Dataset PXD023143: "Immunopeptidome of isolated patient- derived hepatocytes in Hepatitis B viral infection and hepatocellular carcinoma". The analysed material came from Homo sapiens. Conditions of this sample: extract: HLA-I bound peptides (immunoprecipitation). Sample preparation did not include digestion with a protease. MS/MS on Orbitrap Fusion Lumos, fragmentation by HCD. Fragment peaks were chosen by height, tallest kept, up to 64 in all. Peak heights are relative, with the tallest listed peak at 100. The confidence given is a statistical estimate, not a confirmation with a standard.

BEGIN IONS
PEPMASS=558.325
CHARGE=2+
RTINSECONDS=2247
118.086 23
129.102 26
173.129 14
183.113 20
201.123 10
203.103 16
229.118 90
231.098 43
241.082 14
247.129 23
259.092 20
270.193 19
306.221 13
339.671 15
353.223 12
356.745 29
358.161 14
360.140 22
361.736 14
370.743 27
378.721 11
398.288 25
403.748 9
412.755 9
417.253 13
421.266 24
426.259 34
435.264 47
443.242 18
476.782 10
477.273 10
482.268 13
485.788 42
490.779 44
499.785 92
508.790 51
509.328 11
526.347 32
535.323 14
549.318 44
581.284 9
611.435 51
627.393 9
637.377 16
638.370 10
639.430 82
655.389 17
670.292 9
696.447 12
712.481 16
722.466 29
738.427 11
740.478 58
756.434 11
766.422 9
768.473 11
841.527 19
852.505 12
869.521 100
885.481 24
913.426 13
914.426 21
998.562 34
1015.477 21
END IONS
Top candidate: RIKQITEEV
Match confidence: 99%
Elemental formula: C48H86N14O16
Monoisotopic mass: 1114.6346 Da
Backbone bonds with an ion: 7 of 8
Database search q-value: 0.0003
Protein match: Mitofusin-2 (MFN2, O95140)
Organism: Homo sapiens
Residues the ladder does not order: R1-I2
Ions assigned: 118.09 (y1), 203.10 (int TE-28), 229.12 (y2-18), 231.10 (int TE), 241.08 (int EE-18), 247.13 (y2), 259.09 (int EE), 270.19 (b2), 358.16 (y3-18), 360.14 (int TEE), 361.74 (b6-18(2+)), 370.74 (b6(2+)), 398.29 (b3), 426.26 (b7-18(2+)), 435.26 (b7(2+)), 490.78 (b8-18(2+)), 499.79 (b8(2+)), 526.35 (b4), 549.32 (prec-18(2+)), 611.44 (a5), 639.43 (b5), 712.48 (a6), 722.47 (b6-18), 740.48 (b6), 841.53 (a7), 869.52 (b7), 998.56 (b8)